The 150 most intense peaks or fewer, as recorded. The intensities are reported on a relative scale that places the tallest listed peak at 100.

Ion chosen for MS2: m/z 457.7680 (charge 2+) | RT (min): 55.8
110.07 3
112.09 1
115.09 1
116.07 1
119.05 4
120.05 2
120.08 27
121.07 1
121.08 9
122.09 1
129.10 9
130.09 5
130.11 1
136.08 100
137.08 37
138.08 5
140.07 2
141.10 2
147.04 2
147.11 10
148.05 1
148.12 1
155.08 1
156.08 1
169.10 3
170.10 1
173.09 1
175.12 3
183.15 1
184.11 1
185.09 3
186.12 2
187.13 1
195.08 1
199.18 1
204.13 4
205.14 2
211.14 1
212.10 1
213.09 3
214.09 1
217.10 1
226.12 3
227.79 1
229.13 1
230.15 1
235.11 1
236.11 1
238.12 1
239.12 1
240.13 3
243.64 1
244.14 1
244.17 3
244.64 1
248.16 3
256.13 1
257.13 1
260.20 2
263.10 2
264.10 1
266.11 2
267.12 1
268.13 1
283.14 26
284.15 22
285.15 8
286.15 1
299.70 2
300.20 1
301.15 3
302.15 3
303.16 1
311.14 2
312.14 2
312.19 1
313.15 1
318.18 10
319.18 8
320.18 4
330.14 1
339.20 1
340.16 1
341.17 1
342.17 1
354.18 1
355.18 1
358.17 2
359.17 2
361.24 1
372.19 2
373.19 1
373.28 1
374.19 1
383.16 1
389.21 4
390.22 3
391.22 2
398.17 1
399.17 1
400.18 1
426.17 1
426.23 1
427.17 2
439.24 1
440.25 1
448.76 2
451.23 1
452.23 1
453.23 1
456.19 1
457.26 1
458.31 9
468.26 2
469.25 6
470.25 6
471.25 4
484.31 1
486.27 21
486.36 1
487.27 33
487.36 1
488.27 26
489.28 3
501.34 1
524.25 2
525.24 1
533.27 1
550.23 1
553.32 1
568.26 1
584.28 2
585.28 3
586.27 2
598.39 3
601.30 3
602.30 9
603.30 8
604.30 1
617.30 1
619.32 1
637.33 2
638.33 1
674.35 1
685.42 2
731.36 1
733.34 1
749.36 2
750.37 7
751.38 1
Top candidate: QTSPQLIK
Probability correct: 90%
Molecular formula: C40H71N11O13; Theoretical neutral mass: 913.5233 Da; Error: -2.0 ppm; Matched intensity: 8%; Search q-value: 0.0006; From protein: Probable E3 ubiquitin-protein ligase HERC4 (Herc4, Q6PAV2); Residues: 178-185; Taxon: Mus musculus; Observed mass: 913.521 Da
Peak annotations:
147.11  y1 +K
260.20  y2 +I
373.28  y3 +L
501.34  y4 +Q
598.39  y5 +P
299.70  y5++
685.42  y6 +S
129.10  y1-H2O
130.09  y1-NH3
484.31  y4-NH3
212.10  b2-H2O
213.09  b2-NH3
524.25  b5-H2O
637.33  b6-H2O
448.76  prec-H2O++
130.11  y1-H2O M+1
148.12  y1 M+1
300.20  y5++ M+1
525.24  b5-H2O M+1
Apparently also in the isolation window: YFDPANGK/2 at m/z 456.22, with y2 204.13, b2 311.14, y3 318.18, y4 389.21, y5 486.27, y6 601.30

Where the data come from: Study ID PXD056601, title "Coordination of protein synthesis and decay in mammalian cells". Organism(s): Mus musculus. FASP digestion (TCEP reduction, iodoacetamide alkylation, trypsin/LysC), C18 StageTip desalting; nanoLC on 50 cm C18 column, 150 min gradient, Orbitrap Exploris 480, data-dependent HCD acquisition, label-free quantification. Digest: trypsin. Instrument used: Orbitrap Exploris 480. Fragmentation used: HCD.